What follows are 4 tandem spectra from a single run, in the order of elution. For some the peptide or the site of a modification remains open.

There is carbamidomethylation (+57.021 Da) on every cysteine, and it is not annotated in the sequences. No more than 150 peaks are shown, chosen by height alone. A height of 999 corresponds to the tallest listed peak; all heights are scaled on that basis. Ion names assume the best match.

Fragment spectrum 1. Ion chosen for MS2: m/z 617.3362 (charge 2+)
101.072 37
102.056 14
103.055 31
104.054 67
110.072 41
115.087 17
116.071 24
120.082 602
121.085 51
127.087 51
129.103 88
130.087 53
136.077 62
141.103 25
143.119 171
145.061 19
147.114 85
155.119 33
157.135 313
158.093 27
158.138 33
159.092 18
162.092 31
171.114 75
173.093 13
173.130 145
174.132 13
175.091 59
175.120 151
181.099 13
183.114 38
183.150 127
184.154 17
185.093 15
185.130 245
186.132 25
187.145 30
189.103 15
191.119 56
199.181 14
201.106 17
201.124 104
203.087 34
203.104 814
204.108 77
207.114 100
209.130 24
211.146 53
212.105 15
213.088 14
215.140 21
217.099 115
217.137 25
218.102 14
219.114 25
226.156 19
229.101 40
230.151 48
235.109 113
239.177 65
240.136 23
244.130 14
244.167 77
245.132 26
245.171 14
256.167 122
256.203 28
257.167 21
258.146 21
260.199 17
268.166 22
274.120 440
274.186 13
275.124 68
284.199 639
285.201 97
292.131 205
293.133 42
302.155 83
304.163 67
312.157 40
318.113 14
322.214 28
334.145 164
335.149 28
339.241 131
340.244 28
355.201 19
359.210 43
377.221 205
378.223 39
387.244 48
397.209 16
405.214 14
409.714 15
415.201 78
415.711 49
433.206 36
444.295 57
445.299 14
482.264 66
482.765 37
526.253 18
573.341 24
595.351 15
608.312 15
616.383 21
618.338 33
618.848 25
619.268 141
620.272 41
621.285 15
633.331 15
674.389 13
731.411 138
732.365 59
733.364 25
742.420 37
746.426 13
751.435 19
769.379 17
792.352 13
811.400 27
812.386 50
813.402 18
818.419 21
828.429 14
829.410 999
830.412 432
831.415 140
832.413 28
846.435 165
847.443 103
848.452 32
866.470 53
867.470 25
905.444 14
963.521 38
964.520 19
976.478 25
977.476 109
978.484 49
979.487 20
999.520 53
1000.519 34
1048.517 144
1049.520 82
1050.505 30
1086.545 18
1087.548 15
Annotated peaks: none made
Suggested sequence: no confident match

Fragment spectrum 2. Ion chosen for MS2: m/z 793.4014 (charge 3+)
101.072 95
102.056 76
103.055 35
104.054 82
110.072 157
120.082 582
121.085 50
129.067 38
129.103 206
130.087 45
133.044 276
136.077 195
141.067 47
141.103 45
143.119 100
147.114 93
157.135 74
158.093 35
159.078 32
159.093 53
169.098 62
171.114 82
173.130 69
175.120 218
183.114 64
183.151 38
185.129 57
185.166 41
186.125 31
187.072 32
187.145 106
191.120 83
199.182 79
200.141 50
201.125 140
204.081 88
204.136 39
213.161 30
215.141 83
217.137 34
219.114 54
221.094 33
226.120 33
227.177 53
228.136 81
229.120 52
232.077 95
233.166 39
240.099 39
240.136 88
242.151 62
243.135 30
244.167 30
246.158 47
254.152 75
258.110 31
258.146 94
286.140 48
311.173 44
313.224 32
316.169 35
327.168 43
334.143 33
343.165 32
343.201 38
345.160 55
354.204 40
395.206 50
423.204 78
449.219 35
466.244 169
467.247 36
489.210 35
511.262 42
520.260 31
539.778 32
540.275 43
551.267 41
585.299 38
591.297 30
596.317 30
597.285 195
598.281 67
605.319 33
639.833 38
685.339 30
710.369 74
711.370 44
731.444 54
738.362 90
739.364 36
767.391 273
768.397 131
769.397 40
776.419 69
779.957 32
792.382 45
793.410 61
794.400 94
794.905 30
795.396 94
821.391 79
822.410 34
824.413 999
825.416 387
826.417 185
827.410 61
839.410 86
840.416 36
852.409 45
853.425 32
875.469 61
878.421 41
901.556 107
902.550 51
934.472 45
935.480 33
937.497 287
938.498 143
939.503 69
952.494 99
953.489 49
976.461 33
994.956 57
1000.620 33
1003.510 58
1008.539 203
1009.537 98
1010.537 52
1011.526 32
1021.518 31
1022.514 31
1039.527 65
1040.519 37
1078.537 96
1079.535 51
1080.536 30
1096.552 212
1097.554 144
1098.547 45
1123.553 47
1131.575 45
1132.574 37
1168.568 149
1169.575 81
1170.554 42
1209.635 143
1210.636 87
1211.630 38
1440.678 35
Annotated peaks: none made
Suggested sequence: no reliable match

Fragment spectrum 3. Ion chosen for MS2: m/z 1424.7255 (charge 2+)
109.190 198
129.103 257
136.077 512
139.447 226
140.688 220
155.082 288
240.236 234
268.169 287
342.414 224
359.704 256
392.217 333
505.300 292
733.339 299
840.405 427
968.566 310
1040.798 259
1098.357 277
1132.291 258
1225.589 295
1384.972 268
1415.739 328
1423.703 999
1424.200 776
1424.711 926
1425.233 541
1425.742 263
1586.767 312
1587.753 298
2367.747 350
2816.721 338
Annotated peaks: none made
Suggested sequence: unknown

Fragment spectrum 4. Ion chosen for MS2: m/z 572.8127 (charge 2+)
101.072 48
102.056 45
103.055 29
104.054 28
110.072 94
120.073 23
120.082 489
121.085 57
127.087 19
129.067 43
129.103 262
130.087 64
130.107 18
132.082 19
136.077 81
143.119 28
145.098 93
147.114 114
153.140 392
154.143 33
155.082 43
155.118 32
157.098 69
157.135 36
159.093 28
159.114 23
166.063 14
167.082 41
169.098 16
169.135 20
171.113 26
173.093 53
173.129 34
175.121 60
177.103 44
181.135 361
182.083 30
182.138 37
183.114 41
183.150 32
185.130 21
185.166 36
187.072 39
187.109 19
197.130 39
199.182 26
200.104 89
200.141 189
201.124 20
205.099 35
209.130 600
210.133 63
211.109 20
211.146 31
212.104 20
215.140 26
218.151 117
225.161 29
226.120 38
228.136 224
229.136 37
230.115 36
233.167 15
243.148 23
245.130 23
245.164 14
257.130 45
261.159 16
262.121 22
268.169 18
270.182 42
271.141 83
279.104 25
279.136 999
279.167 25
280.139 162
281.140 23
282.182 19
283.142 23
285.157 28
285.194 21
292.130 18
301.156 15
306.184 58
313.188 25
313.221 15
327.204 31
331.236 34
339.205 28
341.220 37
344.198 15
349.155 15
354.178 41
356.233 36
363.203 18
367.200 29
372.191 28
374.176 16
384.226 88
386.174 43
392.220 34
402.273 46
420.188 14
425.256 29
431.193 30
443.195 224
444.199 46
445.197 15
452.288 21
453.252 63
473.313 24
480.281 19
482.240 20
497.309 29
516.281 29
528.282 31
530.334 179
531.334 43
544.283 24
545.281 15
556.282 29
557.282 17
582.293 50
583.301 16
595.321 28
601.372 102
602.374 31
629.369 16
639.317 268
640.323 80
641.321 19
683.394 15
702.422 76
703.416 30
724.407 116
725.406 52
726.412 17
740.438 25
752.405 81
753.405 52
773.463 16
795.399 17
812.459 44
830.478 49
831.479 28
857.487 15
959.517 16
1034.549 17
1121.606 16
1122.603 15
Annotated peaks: none made
Suggested sequence: none found
Seems to contain ions of: GVINIVSGFGATAGAAIAK [z=3] - 147.114: y_1 | 157.098: b_2 | 218.151: y_2 | 270.182: b_3 | 331.236: y_3 | 384.226: b_4 | 402.273: y_4 | 497.309: b_5 | 830.478: y_10

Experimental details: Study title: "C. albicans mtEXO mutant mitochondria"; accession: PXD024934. Origin (species): Candida albicans. Recorded for this sample: material: isolated mitochondria; extract: FASP trypsin digest. Protease used: trypsin. Spectra from LTQ Orbitrap Elite, fragmentation method HCD.